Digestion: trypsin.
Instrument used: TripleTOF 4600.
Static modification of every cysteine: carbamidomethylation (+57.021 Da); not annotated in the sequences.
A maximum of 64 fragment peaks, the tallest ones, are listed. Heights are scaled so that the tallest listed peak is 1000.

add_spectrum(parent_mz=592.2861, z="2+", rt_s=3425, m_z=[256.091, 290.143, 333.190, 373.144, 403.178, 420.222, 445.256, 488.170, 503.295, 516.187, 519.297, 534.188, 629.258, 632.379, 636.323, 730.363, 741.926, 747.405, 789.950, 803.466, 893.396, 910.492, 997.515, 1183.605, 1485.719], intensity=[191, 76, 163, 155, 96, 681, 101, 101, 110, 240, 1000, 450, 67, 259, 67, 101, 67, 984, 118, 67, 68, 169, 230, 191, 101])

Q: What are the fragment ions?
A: 256.091 = b3-H2O; 333.190 = y3; 420.222 = y4; 519.297 = y5; 534.188 = b5-H2O; 632.379 = y6; 747.405 = y7; 997.515 = y9

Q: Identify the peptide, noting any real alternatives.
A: EGSYDIVSGTR
ID confidence: 99%

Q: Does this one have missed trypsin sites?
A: Count: 0.

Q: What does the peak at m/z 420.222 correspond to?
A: Ion y4 is the peak at m/z 420.222: the last 4 residues (SGTR), charge 1+.

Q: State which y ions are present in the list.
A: y3, y4, y5, y6, y7 and y9.